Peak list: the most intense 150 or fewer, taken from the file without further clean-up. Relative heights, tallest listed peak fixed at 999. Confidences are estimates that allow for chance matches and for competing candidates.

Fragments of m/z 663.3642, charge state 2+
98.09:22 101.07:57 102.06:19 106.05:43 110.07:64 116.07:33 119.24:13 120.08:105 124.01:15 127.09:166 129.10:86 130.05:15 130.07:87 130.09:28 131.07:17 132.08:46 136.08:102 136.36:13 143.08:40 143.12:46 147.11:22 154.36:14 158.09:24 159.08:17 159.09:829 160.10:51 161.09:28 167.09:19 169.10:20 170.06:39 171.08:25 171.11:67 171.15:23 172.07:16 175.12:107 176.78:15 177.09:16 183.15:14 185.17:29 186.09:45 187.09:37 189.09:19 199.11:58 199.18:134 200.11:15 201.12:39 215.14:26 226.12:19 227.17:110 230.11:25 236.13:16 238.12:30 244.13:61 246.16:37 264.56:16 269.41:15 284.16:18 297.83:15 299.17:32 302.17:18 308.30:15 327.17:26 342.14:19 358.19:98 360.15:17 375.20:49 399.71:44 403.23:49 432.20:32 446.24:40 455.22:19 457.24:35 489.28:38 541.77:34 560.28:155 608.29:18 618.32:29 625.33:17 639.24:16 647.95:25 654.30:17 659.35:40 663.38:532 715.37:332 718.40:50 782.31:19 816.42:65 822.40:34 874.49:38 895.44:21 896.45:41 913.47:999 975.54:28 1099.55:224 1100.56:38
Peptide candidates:
  LLWPTPEVNTR - confident
Theoretical neutral mass: 1324.7139 Da | Mass error: -0.1 ppm | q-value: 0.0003
Fragment assignments: 175.12 (y1 +R), 489.28 (y4 +VNT), 618.32 (y5 +E), 715.37 (y6 +P), 358.19 (y6++), 816.42 (y7 +T), 913.47 (y8 +P), 457.24 (y8++), 1099.55 (y9 +W), 227.17 (b2 +LL), 158.09 (y1-NH3), 399.71 (y7-H2O++), 896.45 (y8-NH3), 541.77 (y9-NH3++), 199.18 (a2), 171.11 (internal PT-CO), 199.11 (internal PT), 102.06 (E immonium), 159.09 (W immonium), 160.10 (W immonium iso1)

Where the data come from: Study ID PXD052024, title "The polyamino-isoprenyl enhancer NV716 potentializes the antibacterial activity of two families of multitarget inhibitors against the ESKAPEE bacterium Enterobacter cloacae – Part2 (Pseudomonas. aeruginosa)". Origin (species): Pseudomonas aeruginosa BWHPSA046. Proteins were digested with trypsin. Mass spectrometer used: Q Exactive Plus. Charge deconvolution was applied to those fragments whose charge was readable.